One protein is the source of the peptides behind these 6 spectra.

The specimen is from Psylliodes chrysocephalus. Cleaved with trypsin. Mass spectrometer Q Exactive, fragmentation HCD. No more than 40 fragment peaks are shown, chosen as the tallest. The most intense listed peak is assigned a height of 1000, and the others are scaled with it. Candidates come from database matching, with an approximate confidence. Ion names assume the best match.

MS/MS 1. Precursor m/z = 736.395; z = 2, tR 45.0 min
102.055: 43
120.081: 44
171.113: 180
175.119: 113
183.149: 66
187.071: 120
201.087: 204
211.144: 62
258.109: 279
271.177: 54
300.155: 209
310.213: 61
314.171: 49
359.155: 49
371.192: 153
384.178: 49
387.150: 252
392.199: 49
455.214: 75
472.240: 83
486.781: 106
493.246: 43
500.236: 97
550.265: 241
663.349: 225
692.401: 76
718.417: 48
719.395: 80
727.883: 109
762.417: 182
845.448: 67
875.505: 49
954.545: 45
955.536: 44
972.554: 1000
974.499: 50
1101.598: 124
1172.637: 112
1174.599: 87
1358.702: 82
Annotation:
ion	m/z
y9	972.554
internal GEA	258.109
internal GEAE	387.150
y5	550.265
y6	663.349
b3	300.155
internal EA	201.087
y7	762.417
b2	171.113
b4	371.192
y10	1101.598
internal GE	187.071
y11	1172.637
p-NH3^2	727.883
y9^2	486.781
b5	500.236
a5	472.240
y13	1358.702
internal PI-CO	183.149
internal PI	211.144
internal PIV	310.213
y3	392.199
y8	875.505
y9-H2O	954.545
y9-NH3	955.536
y4	493.246
Imm-E	102.055
Match: IGEAEPIVLGTNMK, very high, 99%

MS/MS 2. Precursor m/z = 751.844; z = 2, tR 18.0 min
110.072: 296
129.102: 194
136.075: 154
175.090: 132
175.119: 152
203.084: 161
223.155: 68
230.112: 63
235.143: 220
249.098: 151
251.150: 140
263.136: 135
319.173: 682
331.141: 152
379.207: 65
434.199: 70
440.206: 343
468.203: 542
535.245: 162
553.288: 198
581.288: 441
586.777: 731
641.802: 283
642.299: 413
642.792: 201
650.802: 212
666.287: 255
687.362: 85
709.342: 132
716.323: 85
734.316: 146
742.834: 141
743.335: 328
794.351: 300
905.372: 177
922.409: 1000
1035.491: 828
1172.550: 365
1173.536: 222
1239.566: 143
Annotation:
ion	m/z
y8	922.409
y9	1035.491
y10^2	586.777
y3	319.173
b4	468.203
b5	581.288
y11-NH3^2	642.299
y10	1172.550
a4	440.206
p-NH3^2	743.335
y7	794.351
Imm-H	110.072
y11-H2O^2	641.802
y6	666.287
y11^2	650.802
a5	553.288
y8-NH3	905.372
y5	535.245
b2	203.084
b3	331.141
y1	175.119
p-H2O^2	742.834
internal HL	251.150
b6	709.342
a2	175.090
y12^2	716.323
y4	434.199
internal HL-CO	223.155
internal QHL	379.207
Match: AMQHLQQMTDSGR, very high, 99%

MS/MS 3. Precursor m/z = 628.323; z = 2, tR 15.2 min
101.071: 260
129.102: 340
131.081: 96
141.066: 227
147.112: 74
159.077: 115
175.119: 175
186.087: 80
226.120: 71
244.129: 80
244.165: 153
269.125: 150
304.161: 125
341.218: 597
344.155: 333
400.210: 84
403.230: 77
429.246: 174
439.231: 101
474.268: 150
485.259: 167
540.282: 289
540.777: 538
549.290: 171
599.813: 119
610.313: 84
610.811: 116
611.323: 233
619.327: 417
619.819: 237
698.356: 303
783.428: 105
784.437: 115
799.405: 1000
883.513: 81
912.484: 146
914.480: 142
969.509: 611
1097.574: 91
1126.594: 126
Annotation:
ion	m/z
y7	799.405
y9	969.509
y10-NH3^2	540.777
p-H2O^2	619.327
b4	344.155
y6	698.356
b6-H2O	540.282
Imm-Q	101.071
y5	611.323
b2-H2O	141.066
y1	175.119
y10^2	549.290
y9^2	485.259
b3-H2O	269.125
y4	474.268
y8	912.484
y2	304.161
y11^2	599.813
b2	159.077
b5-H2O	439.231
a2	131.081
y10	1097.574
y7^2	400.210
internal QG	186.087
y3	403.230
Match: GTQGITSHAVER, very high, 99%

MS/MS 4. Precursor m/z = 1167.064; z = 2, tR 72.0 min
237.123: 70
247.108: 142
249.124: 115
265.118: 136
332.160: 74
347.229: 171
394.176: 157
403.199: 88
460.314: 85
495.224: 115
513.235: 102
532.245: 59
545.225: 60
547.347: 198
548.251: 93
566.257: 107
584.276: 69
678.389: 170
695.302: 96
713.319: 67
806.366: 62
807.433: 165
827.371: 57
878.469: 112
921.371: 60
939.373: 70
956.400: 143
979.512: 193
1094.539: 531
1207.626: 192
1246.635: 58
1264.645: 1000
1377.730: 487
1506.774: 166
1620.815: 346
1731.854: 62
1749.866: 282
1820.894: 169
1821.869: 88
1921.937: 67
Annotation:
ion	m/z
y12	1264.645
y10	1094.539
y13	1377.730
y15	1620.815
y16	1749.866
y5	547.347
y9	979.512
y11	1207.626
y3	347.229
y6	678.389
y17	1820.894
y14	1506.774
y7	807.433
b3-H2O	394.176
b8	956.400
b2-H2O	247.108
b2	265.118
b4-H2O	495.224
internal TF	249.124
y8	878.469
b5-H2O	566.257
b4	513.235
b6-H2O	695.302
y4	460.314
b8-NH3	939.373
a2	237.123
b5	584.276
y18	1921.937
b6	713.319
y16-H2O	1731.854
y12-H2O	1246.635
Match: YTFTAENELGIDTAEMSLTVK, very high, 99%

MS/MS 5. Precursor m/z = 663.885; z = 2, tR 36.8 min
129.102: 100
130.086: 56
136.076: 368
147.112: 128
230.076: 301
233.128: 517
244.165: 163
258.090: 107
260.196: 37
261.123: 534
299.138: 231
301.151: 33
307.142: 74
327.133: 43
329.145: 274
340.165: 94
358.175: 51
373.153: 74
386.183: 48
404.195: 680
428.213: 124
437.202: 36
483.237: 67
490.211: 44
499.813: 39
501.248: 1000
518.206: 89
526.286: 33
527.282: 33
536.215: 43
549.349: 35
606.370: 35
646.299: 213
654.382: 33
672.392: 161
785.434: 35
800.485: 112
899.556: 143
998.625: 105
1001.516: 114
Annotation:
ion	m/z
b2	230.076
b3	329.145
y6	672.392
y8	899.556
y1	147.112
b4	428.213
y7	800.485
y9	998.625
y1-H2O	129.102
y1-NH3	130.086
y9^2	499.813
y2	260.196
y11^2	606.370
y10^2	549.349
b5	527.282
y6-H2O	654.382
internal PSDLI	526.286
a3	301.151
Match: DNVVVKPSDLIK, very high, 99%

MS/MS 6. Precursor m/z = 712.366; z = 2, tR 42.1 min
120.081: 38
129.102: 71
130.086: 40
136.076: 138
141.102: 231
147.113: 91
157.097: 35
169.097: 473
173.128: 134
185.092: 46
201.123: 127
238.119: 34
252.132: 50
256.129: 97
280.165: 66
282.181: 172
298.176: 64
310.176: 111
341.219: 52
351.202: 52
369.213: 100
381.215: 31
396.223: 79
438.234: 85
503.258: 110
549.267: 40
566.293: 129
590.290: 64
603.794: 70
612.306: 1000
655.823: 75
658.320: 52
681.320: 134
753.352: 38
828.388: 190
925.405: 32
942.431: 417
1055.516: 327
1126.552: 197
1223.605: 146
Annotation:
ion	m/z
y11^2	612.306
internal PA	169.097
y8	942.431
y9	1055.516
internal PA-CO	141.102
y10	1126.552
y7	828.388
internal PAL	282.181
y11	1223.605
Imm-Y	136.076
y6	681.320
a2	173.128
y5	566.293
b2	201.123
y2	310.176
b4	369.213
internal SPA	256.129
y1	147.113
y4	438.234
internal PALN	396.223
y12^2	655.823
y1-H2O	129.102
y11-NH3^2	603.794
b3-H2O	280.165
b3	298.176
b4-H2O	351.202
a4	341.219
internal PALNFD	658.320
internal SP	185.092
y5-NH3	549.267
y1-NH3	130.086
Imm-F	120.081
internal SP-CO	157.097
internal SPA-H2O	238.119
y8-NH3	925.405
y3	381.215
Match: LSPALNFDQGAYK, very high, 99%

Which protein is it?
Obscurin (PSYICH_LOCUS8494, A0A9P0GFX6).